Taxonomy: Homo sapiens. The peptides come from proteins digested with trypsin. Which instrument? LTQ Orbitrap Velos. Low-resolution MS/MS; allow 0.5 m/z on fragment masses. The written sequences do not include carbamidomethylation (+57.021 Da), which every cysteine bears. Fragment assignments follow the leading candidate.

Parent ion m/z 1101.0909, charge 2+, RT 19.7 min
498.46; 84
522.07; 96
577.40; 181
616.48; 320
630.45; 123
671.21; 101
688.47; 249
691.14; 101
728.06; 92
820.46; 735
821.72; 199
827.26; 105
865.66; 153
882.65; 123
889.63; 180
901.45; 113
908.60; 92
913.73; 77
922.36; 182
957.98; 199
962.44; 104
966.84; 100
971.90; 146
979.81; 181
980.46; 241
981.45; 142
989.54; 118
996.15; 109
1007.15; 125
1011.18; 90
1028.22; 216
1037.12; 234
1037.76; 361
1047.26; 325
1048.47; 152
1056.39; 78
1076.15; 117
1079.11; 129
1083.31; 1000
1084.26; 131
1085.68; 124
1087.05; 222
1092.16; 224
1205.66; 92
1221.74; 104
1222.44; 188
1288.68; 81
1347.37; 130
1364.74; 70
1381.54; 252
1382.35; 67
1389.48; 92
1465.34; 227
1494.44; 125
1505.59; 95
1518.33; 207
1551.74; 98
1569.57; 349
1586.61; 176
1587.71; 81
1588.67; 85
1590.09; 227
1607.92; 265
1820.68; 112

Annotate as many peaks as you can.
820.46 y7
1221.74 y11
1586.61 y14 +LHD
865.66 b8
980.46 b9 +D
1381.54 b13
1607.92 b15 +LI
962.44 b9-18
1364.74 b13-17
979.81 y17^2 or b18^2
1092.16 precursor-18^2
981.45 b9 isotope
1382.35 b13 isotope
1587.71 y14 isotope

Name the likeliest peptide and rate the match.
1. SGVKKDLHDANTDLIGRHPK | 0.99

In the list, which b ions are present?
b8, b9, b13 and b15.

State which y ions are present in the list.
y7, y11 and y14.

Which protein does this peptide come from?
Monocarboxylate transporter 1 (SLC16A1, P53985), residues 220 to 239.